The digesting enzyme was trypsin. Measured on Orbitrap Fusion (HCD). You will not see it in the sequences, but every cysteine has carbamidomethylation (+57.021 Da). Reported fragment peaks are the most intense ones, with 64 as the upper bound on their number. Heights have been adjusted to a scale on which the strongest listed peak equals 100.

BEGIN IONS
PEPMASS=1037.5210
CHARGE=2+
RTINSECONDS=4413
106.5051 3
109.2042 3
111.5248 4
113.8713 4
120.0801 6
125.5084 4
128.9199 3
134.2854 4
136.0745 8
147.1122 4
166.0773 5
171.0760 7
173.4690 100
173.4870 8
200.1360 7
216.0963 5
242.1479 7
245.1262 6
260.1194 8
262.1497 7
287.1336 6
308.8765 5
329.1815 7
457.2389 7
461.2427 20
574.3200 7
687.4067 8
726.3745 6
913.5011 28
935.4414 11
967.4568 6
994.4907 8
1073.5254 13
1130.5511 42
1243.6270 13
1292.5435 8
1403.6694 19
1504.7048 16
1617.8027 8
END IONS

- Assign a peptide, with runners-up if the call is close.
  VAASQLTCLGCPELIAQSR, very high

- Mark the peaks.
  262.15: y2, 461.24: y4, 574.32: y5, 687.41: y6, 913.50: y8, 1073.53: y9, 1130.55: y10, 1243.63: y11, 1403.67: y12, 1504.70: y13, 1617.80: y14, 242.15: b3, 329.18: b4, 457.24: b5, 245.13: y2-NH3, 216.10: int(SQ), 287.13: int(ASQ)

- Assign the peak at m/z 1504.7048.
  You are looking at y13 at m/z 1504.7048, which corresponds to the last 13 residues (TCLGCPELIAQSR), charge 1+.